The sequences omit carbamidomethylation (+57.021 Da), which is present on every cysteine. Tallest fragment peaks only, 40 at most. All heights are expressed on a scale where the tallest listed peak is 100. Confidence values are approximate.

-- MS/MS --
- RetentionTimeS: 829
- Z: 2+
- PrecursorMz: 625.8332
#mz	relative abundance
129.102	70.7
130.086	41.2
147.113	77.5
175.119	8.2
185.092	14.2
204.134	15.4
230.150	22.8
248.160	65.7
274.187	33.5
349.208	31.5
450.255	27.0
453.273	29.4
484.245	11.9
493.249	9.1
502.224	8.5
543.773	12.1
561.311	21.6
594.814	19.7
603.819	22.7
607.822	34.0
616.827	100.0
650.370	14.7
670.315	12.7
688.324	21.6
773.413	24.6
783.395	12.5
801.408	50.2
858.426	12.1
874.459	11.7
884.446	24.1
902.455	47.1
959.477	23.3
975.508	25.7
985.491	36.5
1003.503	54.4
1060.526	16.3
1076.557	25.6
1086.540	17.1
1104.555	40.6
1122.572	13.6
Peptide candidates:
1. ETDRVSITTTK: 99%
Modifications: none
Formula: C51H91N15O21
Error: +0.4 ppm
Bond coverage: 9 of 10
From protein: Titin (TTN, Q8WZ42)
Location: 29617-29627
Organism: Homo sapiens
Residues the ladder does not order: T2-D3
Annotation:
129.102 y1-H2O
130.086 y1-NH3
147.113 y1
230.150 y2-H2O
248.160 y2
349.208 y3
450.255 y4
453.273 y8++
493.249 b9-H2O++
502.224 b4
543.773 b10-H2O++
561.311 y10++
616.827 precursor-H2O++
650.370 y6
670.315 b6-H2O
688.324 b6
773.413 a7
783.395 b7-H2O
801.408 b7
874.459 a8
884.446 b8-H2O
902.455 b8
975.508 a9
985.491 b9-H2O
1003.503 b9
1076.557 a10
1086.540 b10-H2O
1104.555 b10

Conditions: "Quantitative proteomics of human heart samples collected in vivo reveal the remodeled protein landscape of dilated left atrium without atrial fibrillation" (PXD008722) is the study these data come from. The sample originates from Homo sapiens. Sample conditions: material: right atrium biopsy; clinical group: mitral valve regurgitation; fraction: 3. The peptides result from digestion with trypsin. Spectra were recorded on Q Exactive using HCD fragmentation.